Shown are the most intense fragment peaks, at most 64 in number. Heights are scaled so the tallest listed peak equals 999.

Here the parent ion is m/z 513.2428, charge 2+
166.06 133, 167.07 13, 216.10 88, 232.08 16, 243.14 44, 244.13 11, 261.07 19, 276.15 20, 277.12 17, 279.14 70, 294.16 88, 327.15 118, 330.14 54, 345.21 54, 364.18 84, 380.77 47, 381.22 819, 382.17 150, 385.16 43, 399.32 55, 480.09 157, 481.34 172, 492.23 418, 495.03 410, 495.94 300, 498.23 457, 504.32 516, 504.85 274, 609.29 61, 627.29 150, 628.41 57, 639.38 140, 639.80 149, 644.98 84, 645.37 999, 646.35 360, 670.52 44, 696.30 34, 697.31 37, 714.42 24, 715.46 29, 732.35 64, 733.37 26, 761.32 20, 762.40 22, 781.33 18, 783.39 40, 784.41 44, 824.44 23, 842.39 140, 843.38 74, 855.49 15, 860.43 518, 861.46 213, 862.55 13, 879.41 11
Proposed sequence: IESSVESQF
Confidence in the match: confident
Modifications: none
Elemental formula: C44H68N10O18
Mass error: -0.3 ppm
Explained intensity: 63%
Bonds covered: 6 of 8
Peak assignments: y1 = 166.06, y2 = 294.16, y3 = 381.22, y5 = 609.29, y6 = 696.30, y7 = 783.39, b2 = 243.14, b3 = 330.14, b6 = 645.37, b7 = 732.35, b8 = 860.43, y2-H2O = 276.15, y3-NH3 = 364.18, b4-H2O = 399.32, b5-H2O = 498.23, b6-H2O = 627.29, b7-H2O = 714.42, b8-H2O = 842.39, precursor-H2O(2+) = 504.32, y3 iso1 = 382.17, b6-H2O iso1 = 628.41, b6 iso1 = 646.35, b7 iso1 = 733.37, b8 iso1 = 861.46

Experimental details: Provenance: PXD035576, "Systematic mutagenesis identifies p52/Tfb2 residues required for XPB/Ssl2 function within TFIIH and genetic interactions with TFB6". The sample was prepared from Saccharomyces cerevisiae. Sample conditions: material: Rad3-protein A immunoprecipitate (TFIIH) from whole-cell extract; medium: CSM minus leucine; extract: IgG pull-down, TEV elution, trypsin digest. Digestion: trypsin. The mass spectrometer used for acquisition was Orbitrap Eclipse. Fragments were measured at unit resolution, so match them within 0.5 m/z.